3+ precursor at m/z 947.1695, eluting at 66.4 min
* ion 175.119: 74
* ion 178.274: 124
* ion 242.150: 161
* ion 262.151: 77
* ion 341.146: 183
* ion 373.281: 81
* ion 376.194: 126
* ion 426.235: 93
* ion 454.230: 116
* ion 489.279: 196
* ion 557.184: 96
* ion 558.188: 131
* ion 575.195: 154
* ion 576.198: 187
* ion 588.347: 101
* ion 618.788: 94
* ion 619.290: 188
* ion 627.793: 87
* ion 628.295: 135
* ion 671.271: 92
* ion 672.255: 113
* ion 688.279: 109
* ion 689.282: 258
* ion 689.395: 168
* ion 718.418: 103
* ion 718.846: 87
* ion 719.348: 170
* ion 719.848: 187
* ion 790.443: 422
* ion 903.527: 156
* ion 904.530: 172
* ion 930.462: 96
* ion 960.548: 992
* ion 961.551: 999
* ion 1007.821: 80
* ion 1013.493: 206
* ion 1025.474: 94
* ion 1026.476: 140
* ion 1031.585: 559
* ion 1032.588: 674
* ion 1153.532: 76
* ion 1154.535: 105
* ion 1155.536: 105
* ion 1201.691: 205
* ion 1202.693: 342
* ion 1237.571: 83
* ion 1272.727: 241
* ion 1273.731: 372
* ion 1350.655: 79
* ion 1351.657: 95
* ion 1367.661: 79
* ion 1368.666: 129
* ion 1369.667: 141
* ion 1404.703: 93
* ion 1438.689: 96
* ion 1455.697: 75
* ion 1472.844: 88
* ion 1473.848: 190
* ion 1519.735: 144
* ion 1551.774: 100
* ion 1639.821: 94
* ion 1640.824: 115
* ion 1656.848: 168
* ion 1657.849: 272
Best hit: VAIHEAM[Oxidation]EQQTISIAK[Acetyl]AGITTVLNSR
Match confidence: 0.90
Precursor mass error: -1.5 ppm
Protein: Minichromosome maintenance protein 5 (MCM5, P29496)
Organism: Saccharomyces cerevisiae
Precursor neutral mass: 2838.487 Da
Order taken from the database: V1-Q9, S13-I14
Ion assignments: 175.119 y1+; 262.151 y2+; 376.194 y3+; 489.279 y4+; 588.347 y5+; 689.395 y6+; 790.443 y7+; 903.527 y8+; 960.548 y9+; 1031.585 y10+; 1201.691 y11+; 1272.727 y12+; 1472.844 y14+; 1025.474 b9+; 1153.532 b10+; 627.793 b11++; 1367.661 b12+; 618.788 b11-H2O++; 718.846 b13-H2O++; 242.150 internal AGI; 628.295 b11++ iso1; 904.530 y8+ iso1; 961.551 y9+ iso1; 1032.588 y10+ iso1; 1154.535 b10+ iso1; 1155.536 b10+ iso2; 1273.731 y12+ iso1; 1368.666 b12+ iso1; 1369.667 b12+ iso2

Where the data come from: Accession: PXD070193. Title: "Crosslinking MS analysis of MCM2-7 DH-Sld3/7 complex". The origin of the sample is Saccharomyces cerevisiae. The digesting enzyme was trypsin. MS/MS acquired on Orbitrap Fusion Lumos.